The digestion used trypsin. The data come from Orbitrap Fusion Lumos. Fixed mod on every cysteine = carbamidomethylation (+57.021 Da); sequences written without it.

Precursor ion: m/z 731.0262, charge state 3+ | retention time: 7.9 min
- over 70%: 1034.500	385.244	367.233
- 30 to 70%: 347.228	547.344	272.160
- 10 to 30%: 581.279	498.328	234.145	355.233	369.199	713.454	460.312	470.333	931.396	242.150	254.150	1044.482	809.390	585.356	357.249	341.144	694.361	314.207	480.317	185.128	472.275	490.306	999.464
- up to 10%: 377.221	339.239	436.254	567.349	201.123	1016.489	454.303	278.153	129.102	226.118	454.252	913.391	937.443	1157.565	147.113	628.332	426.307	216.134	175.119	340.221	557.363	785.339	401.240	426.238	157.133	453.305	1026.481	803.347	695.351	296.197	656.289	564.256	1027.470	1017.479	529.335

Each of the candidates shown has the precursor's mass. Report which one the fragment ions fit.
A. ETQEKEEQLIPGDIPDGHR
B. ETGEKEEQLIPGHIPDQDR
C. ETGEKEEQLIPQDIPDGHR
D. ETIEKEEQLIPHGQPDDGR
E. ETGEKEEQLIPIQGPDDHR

It is C, ETGEKEEQLIPQDIPDGHR. b and y ions matched in the spectrum: 5 for A, 7 for B, 11 for C, 1 for D and 7 for E.

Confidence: confident
Interpreted peaks:
y1	175.12
y3	369.20
y5	581.28
y6	694.36
y7	809.39
y8	937.44
y9	1034.50
b7	803.35
b8	931.40
b9	1044.48
b10	1157.57
y5-NH3	564.26
y9-H2O	1016.49
y9-NH3	1017.48
b6-H2O	656.29
b8-H2O	913.39
b9-H2O	1026.48
internal-PQD	341.14
internal-QLI	355.23